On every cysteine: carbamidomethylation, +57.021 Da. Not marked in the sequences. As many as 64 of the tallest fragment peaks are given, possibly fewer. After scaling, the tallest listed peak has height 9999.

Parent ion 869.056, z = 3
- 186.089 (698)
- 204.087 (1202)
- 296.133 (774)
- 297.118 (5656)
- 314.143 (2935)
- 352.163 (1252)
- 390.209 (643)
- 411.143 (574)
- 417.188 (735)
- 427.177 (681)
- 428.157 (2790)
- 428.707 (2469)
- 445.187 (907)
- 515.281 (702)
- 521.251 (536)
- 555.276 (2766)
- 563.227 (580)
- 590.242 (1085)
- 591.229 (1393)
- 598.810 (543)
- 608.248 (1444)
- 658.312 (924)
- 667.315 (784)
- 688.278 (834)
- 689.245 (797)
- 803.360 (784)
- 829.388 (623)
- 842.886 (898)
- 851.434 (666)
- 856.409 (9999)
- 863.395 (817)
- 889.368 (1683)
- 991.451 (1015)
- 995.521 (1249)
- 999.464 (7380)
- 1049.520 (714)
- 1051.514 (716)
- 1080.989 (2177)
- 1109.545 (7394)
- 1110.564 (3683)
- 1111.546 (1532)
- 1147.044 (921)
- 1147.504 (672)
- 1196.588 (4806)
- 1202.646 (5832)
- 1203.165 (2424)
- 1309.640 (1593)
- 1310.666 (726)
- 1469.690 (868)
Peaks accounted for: 390.21 -> y3+ | 521.25 -> y4+ | 658.31 -> y5+ | 856.41 -> y7+ | 428.71 -> y7++ | 1109.55 -> y10+ | 555.28 -> y10++ | 1196.59 -> y11+ | 1469.69 -> y13+ | 842.89 -> y15++ | 999.46 -> y18++ | 1080.99 -> y19++ | 186.09 -> b2+ | 314.14 -> b3+ | 445.19 -> b4+ | 608.25 -> b5+ | 296.13 -> b3-H2O+ | 297.12 -> b3-NH3+ | 427.18 -> b4-H2O+ | 428.16 -> b4-NH3+ | 590.24 -> b5-H2O+ | 591.23 -> b5-NH3+ | 688.28 -> b6-NH3+ | 417.19 -> a4+ | 863.40 -> p-NH3+++
Sequence: QGQMYPTDSQCISPGVPTHMQSR (prob. 0.99)
Modifications: only the fixed ones | Elemental formula: C107H169N33O37S3 | Theoretical neutral mass: 2604.1519 Da | Matched intensity: 66% | Bond coverage: 12 of 22 | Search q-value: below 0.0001 | From protein: Uveal autoantigen with coiled-coil domains and ankyrin repeats (Uaca, A0A8C2L8F7) | Organism: Cricetulus griseus | Precursor neutral mass: 2604.146 Da | Order not shown by the fragments: Q1-G2, P6-D8, S9-Q10, C11-I12, P14-V16, P17-T18, Q21-R23

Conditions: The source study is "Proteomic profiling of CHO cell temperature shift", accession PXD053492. Taxon: Cricetulus griseus. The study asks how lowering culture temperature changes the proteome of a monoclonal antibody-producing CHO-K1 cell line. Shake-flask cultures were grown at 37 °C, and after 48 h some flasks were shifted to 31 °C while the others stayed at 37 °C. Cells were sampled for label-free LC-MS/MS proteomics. Experimental condition: strain: CHO-K1 (monoclonal antibody producing); material: cells; medium: SFM-II; treatment: 37 °C (no shift). Enzymatic digestion was performed using trypsin. MS instrument: Orbitrap Eclipse | fragmentation: HCD.